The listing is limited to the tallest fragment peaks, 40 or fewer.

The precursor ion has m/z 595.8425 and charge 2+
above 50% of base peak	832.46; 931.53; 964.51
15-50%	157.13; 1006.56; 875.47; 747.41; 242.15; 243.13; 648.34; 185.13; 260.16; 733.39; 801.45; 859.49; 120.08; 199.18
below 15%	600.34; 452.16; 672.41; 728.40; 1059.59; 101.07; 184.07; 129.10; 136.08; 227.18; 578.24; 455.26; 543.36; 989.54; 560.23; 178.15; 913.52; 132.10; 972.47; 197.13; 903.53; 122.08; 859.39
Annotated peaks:
101.07: Q immonium
120.08: F immonium
132.10: y1
157.13: a2
185.13: b2
242.15: y2-H2O
243.13: y2-NH3
260.16: y2
733.39: b7
832.46: b8
859.49: y8
903.53: a9
913.52: b9-H2O
931.53: b9
989.54: y9-NH3
1006.56: y9
1059.59: b10
Top candidate: ALFGKTDVVQI [near certain, 99%]
Modifications: none | Precursor error: -0.2 ppm | Share of listed intensity explained: 58% | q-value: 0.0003 | Protein's organism: Homo sapiens | Neutral mass: 1189.670 Da | Residues whose order the peaks leave open: A1-L2, G4-D7

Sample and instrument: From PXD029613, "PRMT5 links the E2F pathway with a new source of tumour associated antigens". The sample was taken from Homo sapiens. Experimental condition: strain: HCT116; material: colon cancer cells. Enzyme: none (no digestion step). Instrument for these spectra: Orbitrap Fusion Lumos.